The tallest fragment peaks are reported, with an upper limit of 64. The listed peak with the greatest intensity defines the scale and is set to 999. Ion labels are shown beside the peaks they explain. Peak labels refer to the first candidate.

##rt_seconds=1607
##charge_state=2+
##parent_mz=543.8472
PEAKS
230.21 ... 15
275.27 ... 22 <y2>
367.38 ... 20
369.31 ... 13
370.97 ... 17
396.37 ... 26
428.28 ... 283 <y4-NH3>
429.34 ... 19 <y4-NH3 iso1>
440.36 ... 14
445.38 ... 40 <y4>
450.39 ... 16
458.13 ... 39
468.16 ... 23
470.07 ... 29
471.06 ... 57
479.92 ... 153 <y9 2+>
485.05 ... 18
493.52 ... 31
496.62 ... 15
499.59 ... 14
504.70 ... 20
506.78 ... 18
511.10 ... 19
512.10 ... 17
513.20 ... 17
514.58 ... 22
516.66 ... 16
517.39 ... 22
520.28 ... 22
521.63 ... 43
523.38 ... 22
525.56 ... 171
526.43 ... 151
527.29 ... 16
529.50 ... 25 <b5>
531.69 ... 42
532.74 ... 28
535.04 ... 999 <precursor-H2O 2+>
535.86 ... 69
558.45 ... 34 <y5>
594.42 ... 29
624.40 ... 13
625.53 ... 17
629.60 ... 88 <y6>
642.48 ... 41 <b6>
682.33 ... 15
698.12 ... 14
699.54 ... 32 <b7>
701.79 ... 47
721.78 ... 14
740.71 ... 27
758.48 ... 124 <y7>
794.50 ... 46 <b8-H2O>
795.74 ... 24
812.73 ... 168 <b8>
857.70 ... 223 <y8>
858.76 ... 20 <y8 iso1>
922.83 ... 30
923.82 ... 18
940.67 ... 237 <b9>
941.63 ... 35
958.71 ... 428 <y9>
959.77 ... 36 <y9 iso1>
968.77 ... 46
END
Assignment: KTVEALGLKK, confident, 99%
Mods: none
Formula: C49H91N13O14
Explained intensity: 68%
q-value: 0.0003
Protein's organism: Staphylococcus aureus
Order not shown by the fragments: none

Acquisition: The sample is from Staphylococcus aureus subsp. aureus str. Newman. Digestion was done with trypsin. Peptides were fragmented with CID. Fragment m/z values are accurate only to about 0.5.